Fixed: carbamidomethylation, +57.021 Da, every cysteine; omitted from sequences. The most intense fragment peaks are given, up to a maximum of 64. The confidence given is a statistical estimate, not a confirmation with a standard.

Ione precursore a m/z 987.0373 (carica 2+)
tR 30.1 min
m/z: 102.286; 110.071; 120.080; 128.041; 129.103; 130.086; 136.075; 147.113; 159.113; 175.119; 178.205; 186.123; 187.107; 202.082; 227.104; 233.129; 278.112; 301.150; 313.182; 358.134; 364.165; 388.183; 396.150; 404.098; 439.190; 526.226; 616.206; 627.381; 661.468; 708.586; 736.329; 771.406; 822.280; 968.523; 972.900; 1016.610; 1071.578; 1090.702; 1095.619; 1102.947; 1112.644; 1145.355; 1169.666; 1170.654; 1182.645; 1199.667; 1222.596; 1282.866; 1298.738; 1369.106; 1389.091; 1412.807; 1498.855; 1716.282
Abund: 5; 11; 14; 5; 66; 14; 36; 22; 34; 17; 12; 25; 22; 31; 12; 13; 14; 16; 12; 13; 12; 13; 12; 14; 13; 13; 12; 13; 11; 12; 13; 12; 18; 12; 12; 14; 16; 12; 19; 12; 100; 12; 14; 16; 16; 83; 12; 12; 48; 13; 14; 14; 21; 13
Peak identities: y1 +K = 147.113; y10 = 1112.644; y11 +S = 1199.667; y12 +V = 1298.738; y14 +SL = 1498.855; b2 +SV = 187.107; b3 +N = 301.150; b4 +S = 388.183; y1-H2O = 129.103; y1-NH3 = 130.086; y10-NH3 = 1095.619; y11-NH3 = 1182.645; a2 = 159.113
Sequence: SVNSSSLVSPPQRISSTVK
How sure: very likely, 90%
Chemical formula: C83H145N25O30; Calculated monoisotopic mass: 1972.0589 Da; Precursor mass error: +0.6 ppm; Matched intensity: 45%; Backbone bonds with an ion: 8 of 18; Measured neutral mass: 1972.060 Da; Stretches of unproven order: S1-V2, S6-L7, P10-V18

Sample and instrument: Sample conditions: run type: standard. Fragmentation was done with HCD. These are synthetic peptides, not a digest.